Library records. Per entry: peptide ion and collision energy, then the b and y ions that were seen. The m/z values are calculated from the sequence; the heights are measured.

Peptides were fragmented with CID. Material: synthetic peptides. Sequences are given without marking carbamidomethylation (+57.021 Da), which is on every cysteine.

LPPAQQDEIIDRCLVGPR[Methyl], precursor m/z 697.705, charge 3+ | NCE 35
<p m="211.144" h="1"/> [b2]
<p m="436.250" h="1"/> [y7++]
<p m="671.369" h="2"/> [y11++]
<p m="688.862" h="4"/> [b12++]
<p m="728.882" h="1"/> [y12++]
<p m="792.912" h="2"/> [y13++]
<p m="856.941" h="2"/> [y14++]
<p m="892.460" h="3"/> [y15++]
<p m="940.986" h="100"/> [y16++]
<p m="989.512" h="2"/> [y17++]

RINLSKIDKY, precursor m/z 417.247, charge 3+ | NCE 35
<p m="182.081" h="23"/> [y1]
<p m="249.163" h="2"/> [b4++]
<p m="270.192" h="9"/> [b2]
<p m="292.679" h="2"/> [b5++]
<p m="310.176" h="9"/> [y2]
<p m="333.695" h="7"/> [y5++]
<p m="356.727" h="7"/> [b6++]
<p m="377.211" h="5"/> [y6++]
<p m="384.235" h="17"/> [b3]
<p m="425.203" h="6"/> [y3]
<p m="433.753" h="1"/> [y7++]
<p m="470.782" h="23"/> [b8++]
<p m="497.319" h="21"/> [b4]
<p m="534.830" h="100"/> [b9++]
<p m="538.287" h="23"/> [y4]
<p m="547.316" h="6"/> [y9++]
<p m="584.352" h="23"/> [b5]
<p m="666.382" h="8"/> [y5]
<p m="712.446" h="6"/> [b6]
<p m="753.414" h="3"/> [y6]
<p m="825.531" h="4"/> [b7]
<p m="940.557" h="5"/> [b8]

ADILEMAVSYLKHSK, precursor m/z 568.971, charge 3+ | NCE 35
<p m="187.071" h="3"/> [b2]
<p m="300.155" h="9"/> [b3]
<p m="388.227" h="2"/> [y6++]
<p m="413.239" h="5"/> [b4]
<p m="431.743" h="2"/> [y7++]
<p m="481.277" h="2"/> [y8++]
<p m="516.795" h="3"/> [y9++]
<p m="542.282" h="3"/> [b5]
<p m="582.316" h="9"/> [y10++]
<p m="646.837" h="37"/> [y11++]
<p m="703.379" h="100"/> [y12++]
<p m="759.921" h="67"/> [y13++]
<p m="817.435" h="9"/> [y14++]

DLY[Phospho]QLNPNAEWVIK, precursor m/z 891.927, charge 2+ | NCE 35
<p m="359.265" h="3"/> [y3]
<p m="430.237" h="1"/> [y7++]
<p m="472.148" h="6"/> [b3]
<p m="545.345" h="5"/> [y4]
<p m="592.327" h="1"/> [y10++]
<p m="600.207" h="7"/> [b4]
<p m="656.356" h="2"/> [y11++]
<p m="674.387" h="7"/> [y5]
<p m="713.291" h="23"/> [b5]
<p m="745.424" h="4"/> [y6]
<p m="777.871" h="10"/> [y12++]
<p m="827.333" h="65"/> [b6]
<p m="834.413" h="2"/> [y13++]
<p m="859.467" h="18"/> [y7]
<p m="924.386" h="2"/> [b7]
<p m="956.520" h="100"/> [y8]
<p m="1038.429" h="3"/> [b8]
<p m="1070.563" h="35"/> [y9]
<p m="1109.466" h="4"/> [b9]
<p m="1183.647" h="6"/> [y10]
<p m="1238.509" h="6"/> [b10]
<p m="1311.706" h="6"/> [y11]
<p m="1424.588" h="2"/> [b11]
<p m="1523.657" h="3"/> [b12]
<p m="1636.741" h="6"/> [b13]